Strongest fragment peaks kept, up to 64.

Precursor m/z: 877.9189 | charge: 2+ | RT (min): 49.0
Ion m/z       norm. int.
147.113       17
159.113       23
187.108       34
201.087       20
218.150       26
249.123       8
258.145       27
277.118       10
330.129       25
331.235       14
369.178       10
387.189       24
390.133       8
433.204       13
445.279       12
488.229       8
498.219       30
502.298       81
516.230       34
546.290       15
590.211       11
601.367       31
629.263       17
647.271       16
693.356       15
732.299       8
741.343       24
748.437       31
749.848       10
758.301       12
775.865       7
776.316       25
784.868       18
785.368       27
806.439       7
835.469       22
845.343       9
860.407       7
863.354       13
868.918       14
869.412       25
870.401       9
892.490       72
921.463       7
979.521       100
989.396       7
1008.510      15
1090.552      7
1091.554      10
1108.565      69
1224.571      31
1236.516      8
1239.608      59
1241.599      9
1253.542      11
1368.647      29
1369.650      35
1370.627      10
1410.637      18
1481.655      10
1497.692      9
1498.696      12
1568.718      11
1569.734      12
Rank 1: SVAEEMQ[Deamidated]SGSFVGNLAK
Conf.: almost certain
PTMs: deamidation on Q7; Molecular formula: C74H119N19O28S; Calculated monoisotopic mass: 1753.8193 Da; Share of listed intensity explained: 81%; Bond coverage: 15 of 16; From protein: Protocadherin beta-11 (PCDHB11, Q9Y5F2); Position in protein: 34-50; Organism: Homo sapiens; Precursor neutral mass: 1753.823 Da; Order not shown by the fragments: S1-V2
Identified fragments: 147.113 = y1, 218.150 = y2, 331.235 = y3, 445.279 = y4, 502.298 = y5, 601.367 = y6, 748.437 = y7, 835.469 = y8, 892.490 = y9, 979.521 = y10, 1108.565 = y11, 1239.608 = y12, 1368.647 = y13, 1497.692 = y14, 1568.718 = y15, 784.868 = y15^2, 187.108 = b2, 258.145 = b3, 387.189 = b4, 516.230 = b5, 647.271 = b6, 776.316 = b7, 863.354 = b8, 1253.542 = b12, 1090.552 = y11-18, 775.865 = y15-18^2, 369.178 = b4-18, 498.219 = b5-18, 629.263 = b6-18, 758.301 = b7-18, 845.343 = b8-18, 989.396 = b10-18, 1236.516 = b12-17, 159.113 = a2, 868.918 = prec-18^2, 869.412 = prec-17^2, 201.087 = int(AE), 330.129 = int(AEE), 390.133 = int(EEM), 785.368 = y15^2 isotope, 1369.650 = y13 isotope, 1498.696 = y14 isotope, 1569.734 = y15 isotope

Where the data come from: The material is from Homo sapiens. The method of fragmentation was HCD.